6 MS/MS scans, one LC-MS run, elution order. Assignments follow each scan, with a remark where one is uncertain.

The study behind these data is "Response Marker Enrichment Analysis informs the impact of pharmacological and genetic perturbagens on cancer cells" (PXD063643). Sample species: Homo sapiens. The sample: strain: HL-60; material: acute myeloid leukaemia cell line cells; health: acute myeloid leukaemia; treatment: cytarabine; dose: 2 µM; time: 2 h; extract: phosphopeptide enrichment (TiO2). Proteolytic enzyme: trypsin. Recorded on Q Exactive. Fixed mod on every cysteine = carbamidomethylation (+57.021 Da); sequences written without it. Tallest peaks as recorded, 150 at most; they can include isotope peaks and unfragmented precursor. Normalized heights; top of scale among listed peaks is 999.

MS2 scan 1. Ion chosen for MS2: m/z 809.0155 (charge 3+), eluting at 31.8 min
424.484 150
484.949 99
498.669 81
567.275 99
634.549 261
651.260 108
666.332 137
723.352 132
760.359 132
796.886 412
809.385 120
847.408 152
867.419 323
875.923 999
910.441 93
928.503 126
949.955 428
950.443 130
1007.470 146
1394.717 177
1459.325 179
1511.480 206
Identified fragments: 666.332 -> y_13^2, 723.352 -> y_14^2, 796.886 -> y_15^2, 847.408 -> y_16^2, 875.923 -> y_17^2
Potential peptides: {"S(ph)SSADFGTFNTSQSHQTASAVSK": 0.35, "SS(ph)SADFGTFNTSQSHQTASAVSK": 0.30, "SSS(ph)ADFGTFNTSQSHQTASAVSK": 0.25}

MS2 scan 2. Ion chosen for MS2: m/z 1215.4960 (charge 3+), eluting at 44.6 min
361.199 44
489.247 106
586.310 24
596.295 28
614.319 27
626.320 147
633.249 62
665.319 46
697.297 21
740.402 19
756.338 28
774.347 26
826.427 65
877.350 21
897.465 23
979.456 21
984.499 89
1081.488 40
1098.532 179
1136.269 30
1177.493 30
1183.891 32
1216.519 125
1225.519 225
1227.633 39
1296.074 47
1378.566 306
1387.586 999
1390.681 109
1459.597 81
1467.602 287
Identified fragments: 361.199 -> y_2, 626.320 -> y_4, 826.427 -> y_6, 897.465 -> y_7, 984.499 -> y_8, 1098.532 -> y_9, 614.319 -> b_7, 774.347 -> b_8, 1378.566 -> y_23-H2O^2, 596.295 -> b_7-H2O, 756.338 -> b_8-H2O
Potential peptides: {"TGPTSGLCPSAS(ph)PEEDEESEDYQNSASIHQWR": 0.50, "TGPTSGLCPS(ph)ASPEEDEESEDYQNSASIHQWR": 0.15, "TGPTSGLCPSASPEEDEES(ph)EDYQNSASIHQWR": 0.15}

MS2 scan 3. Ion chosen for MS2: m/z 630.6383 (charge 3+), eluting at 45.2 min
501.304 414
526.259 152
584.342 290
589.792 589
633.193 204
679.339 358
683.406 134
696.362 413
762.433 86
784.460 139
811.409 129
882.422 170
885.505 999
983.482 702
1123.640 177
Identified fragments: 501.304 -> y_4, 882.422 -> y_7, 983.482 -> y_8, 584.342 -> y_5-H3PO4, 683.406 -> y_6-H3PO4, 784.460 -> y_7-H3PO4, 885.505 -> y_8-H3PO4, 811.409 -> y_14-H3PO4^2, 696.362 -> b_7-H3PO4
Potential peptides: {"GIS(ph)QTNLITTVT(ph)PEKK": 0.55, "GISQT(ph)NLITTVT(ph)PEKK": 0.30}

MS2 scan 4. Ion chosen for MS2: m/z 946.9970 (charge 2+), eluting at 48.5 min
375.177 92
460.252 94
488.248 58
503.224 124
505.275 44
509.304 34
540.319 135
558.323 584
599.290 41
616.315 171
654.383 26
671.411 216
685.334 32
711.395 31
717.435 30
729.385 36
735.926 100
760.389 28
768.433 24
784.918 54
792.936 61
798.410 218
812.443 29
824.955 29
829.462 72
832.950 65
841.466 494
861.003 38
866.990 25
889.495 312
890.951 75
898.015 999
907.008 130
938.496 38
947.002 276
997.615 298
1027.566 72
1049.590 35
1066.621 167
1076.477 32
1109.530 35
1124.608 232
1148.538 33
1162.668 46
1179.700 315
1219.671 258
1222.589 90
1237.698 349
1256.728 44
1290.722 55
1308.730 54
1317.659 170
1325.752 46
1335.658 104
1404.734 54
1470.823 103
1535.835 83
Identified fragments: 558.323 -> y_5, 671.411 -> y_6, 997.615 -> y_9, 784.918 -> y_13^2, 488.248 -> b_4, 616.315 -> b_5, 729.385 -> b_6, 1222.589 -> b_10, 1335.658 -> b_11, 760.389 -> b_13^2, 540.319 -> y_5-H2O, 654.383 -> y_6-NH3, 1066.621 -> y_10-H3PO4, 1179.700 -> y_11-H3PO4, 1470.823 -> y_13-H3PO4, 735.926 -> y_13-H3PO4^2, 792.936 -> y_14-H3PO4^2, 841.466 -> y_15-H3PO4^2, 599.290 -> b_5-NH3, 711.395 -> b_6-H2O, 798.410 -> b_7-H3PO4, 1076.477 -> b_9-H2O, 1124.608 -> b_10-H3PO4, 1237.698 -> b_11-H3PO4, 1317.659 -> b_11-H2O, 824.955 -> b_15-H3PO4^2, 898.015 -> p-H3PO4^2, 938.496 -> p-NH3^2, 947.002 -> p^2, 503.224 -> internal-PNYQ
Potential peptides: {"IPNYQLS(ph)PTKLPSINK": 0.98}

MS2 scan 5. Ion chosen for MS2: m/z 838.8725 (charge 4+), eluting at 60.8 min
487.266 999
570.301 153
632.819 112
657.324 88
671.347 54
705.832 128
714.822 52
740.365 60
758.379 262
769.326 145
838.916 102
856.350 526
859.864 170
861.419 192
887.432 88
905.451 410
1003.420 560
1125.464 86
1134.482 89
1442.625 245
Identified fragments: 487.266 -> y_5, 769.326 -> y_7, 856.350 -> y_8, 1003.420 -> y_9, 714.822 -> y_14^2, 570.301 -> y_6-H3PO4, 671.347 -> y_7-H3PO4, 758.379 -> y_8-H3PO4, 905.451 -> y_9-H3PO4, 705.832 -> y_14-H2O^2
Potential peptides: {"TVAISDAAQLPHDYCTT(ph)PGGTLFSTT(ph)PGGTR": 0.15, "TVAISDAAQLPHDY(ph)CTTPGGTLFSTT(ph)PGGTR": 0.15, "TVAIS(ph)DAAQLPHDYCTTPGGTLFSTT(ph)PGGTR": 0.10, "T(ph)VAISDAAQLPHDYCTTPGGTLFSTT(ph)PGGTR": 0.10}

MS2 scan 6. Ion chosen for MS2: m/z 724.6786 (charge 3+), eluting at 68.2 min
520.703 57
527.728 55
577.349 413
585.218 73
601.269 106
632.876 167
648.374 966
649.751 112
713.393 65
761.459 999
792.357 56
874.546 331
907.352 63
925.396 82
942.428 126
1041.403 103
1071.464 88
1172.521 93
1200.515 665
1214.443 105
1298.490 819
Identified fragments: 648.374 -> y_6, 761.459 -> y_7, 874.546 -> y_8, 925.396 -> b_8, 520.703 -> b_9^2, 585.218 -> b_10^2, 1298.490 -> b_11, 649.751 -> b_11^2, 907.352 -> b_8-H2O, 942.428 -> b_9-H3PO4, 1071.464 -> b_10-H3PO4, 1200.515 -> b_11-H3PO4
Potential peptides: {"S(ph)NSGRELTDEEILASVMIK": 0.45, "SNS(ph)GRELTDEEILASVMIK": 0.30, "SNSGRELT(ph)DEEILASVMIK": 0.15}